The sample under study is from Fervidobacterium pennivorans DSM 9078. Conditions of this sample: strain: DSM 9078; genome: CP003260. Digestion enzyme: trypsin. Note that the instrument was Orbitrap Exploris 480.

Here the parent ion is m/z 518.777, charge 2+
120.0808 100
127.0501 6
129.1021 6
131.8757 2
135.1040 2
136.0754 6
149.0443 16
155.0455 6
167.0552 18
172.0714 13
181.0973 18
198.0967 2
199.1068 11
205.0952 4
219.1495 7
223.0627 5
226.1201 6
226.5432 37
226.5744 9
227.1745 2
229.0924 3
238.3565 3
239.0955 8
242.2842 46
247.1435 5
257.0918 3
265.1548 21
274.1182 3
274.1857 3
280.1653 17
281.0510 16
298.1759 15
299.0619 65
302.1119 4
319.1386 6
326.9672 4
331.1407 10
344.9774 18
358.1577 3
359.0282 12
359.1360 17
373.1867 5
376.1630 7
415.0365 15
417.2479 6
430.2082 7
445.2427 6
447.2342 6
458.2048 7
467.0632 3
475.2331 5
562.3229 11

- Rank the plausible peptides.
  * GNFGVPTVFV, probability 0.98

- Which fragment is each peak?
  120.0808 immonium F; 155.0455 b2-NH3; 172.0714 b2; 247.1435 y2-H2O; 265.1548 y2; 280.1653 VPT-H2O internal; 298.1759 VPT internal; 302.1119 b3-NH3; 319.1386 b3; 358.1577 b4-H2O; 359.1360 b4-NH3; 376.1630 b4; 445.2427 PTVF internal; 447.2342 a5; 458.2048 b5-NH3; 475.2331 b5; 562.3229 y5

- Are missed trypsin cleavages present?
  The peptide contains none.

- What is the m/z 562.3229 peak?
  Peak m/z 562.3229 -> y5: the last 5 residues (PTVFV), charge 1+.

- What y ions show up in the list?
  y2 and y5.